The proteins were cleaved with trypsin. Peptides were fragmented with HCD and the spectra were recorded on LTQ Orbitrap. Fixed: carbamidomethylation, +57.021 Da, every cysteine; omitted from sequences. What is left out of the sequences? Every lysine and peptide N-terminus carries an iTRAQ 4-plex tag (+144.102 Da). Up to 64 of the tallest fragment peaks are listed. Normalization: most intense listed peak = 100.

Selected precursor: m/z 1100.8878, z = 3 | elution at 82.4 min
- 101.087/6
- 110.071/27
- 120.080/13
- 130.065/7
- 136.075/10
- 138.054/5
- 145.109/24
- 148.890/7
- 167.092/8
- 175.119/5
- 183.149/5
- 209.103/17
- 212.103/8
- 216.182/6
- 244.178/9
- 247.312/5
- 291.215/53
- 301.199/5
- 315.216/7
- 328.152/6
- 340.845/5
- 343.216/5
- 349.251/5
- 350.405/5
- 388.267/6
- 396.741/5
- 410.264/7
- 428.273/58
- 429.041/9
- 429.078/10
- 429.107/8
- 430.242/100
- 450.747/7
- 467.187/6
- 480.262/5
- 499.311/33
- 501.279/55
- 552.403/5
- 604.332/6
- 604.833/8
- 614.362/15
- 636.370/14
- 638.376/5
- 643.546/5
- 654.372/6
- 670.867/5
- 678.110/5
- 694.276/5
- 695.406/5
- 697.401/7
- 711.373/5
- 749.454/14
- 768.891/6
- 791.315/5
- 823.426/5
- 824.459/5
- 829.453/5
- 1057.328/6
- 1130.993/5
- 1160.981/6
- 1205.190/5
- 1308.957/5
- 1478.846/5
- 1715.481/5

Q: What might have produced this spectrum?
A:
  VADALTNAVAHVDDM[Oxidation]PNALSALSDLHAHK: probable

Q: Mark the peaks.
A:
* 110.07 = imm. H
* 145.11 = whole tag
* 209.10 = internal-AH
* 212.10 = internal-PN
* 216.18 = a1
* 244.18 = b1
* 291.22 = y1
* 315.22 = b2
* 410.26 = y2-H2O
* 428.27 = y2
* 430.24 = b3
* 467.19 = internal-HVDD
* 499.31 = y3
* 501.28 = b4
* 604.33 = b11++
* 604.83 = b11++ iso1
* 614.36 = b5
* 636.37 = y4
* 697.40 = b6-H2O
* 711.37 = b13++
* 749.45 = y5
* 768.89 = b14++
* 829.45 = b7

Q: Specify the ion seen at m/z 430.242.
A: m/z 430.242 = b3; the first 3 residues (VAD), charge 1+.

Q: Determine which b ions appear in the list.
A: b1, b2, b3, b4, b5, b7, b11, b13 and b14.